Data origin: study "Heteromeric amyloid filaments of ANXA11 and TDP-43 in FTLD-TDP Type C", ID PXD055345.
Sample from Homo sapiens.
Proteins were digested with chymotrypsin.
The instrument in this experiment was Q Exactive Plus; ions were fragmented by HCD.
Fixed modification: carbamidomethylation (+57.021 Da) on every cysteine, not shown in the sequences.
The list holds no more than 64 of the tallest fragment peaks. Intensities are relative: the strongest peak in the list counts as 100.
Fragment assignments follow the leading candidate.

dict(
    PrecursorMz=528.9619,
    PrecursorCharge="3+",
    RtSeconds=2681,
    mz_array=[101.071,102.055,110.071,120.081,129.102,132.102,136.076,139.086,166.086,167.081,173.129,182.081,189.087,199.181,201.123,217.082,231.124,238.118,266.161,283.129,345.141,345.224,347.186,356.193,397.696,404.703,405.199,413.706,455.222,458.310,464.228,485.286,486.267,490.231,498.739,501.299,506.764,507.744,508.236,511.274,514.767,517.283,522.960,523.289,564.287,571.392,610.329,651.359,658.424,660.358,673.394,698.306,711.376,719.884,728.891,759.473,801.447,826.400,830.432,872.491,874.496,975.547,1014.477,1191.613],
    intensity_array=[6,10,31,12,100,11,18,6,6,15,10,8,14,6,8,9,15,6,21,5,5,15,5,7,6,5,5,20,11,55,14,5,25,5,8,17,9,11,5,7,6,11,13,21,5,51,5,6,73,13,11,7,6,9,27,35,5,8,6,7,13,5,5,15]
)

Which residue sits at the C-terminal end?
L/I = leucine or isoleucine.

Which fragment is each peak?
132.102 is y1 +L, 345.224 is y3 +RG, 458.310 is y4 +I, 571.392 is y5 +L, 658.424 is y6 +S, 759.473 is y7 +T, 874.496 is y8 +D, 975.547 is y9 +T, 1191.613 is y11 +SE, 660.358 is y12^2 +K, 728.891 is y13^2 +H, 266.161 is b2 +KH, 610.329 is b5 +KSE, 711.376 is b6 +T, 356.193 is b6^2, 826.400 is b7 +D, 413.706 is b7^2, 464.228 is b8^2 +T, 1014.477 is b9 +S, 507.744 is b9^2, 564.287 is b10^2 +L, 651.359 is y12-H2O^2, 719.884 is y13-H2O^2, 347.186 is b6-H2O^2, 404.703 is b7-H2O^2, 455.222 is b8-H2O^2, 498.739 is b9-H2O^2, 522.960 is prec-H2O^3, 523.289 is prec-NH3^3, 173.129 is internal SL-CO, 189.087 is internal TS, 201.123 is internal SL, 217.082 is internal SE, 102.055 is imm. E, 110.071 is imm. H

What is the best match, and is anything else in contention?
KHKSETDTSLIRGL
Assignment confidence: 99%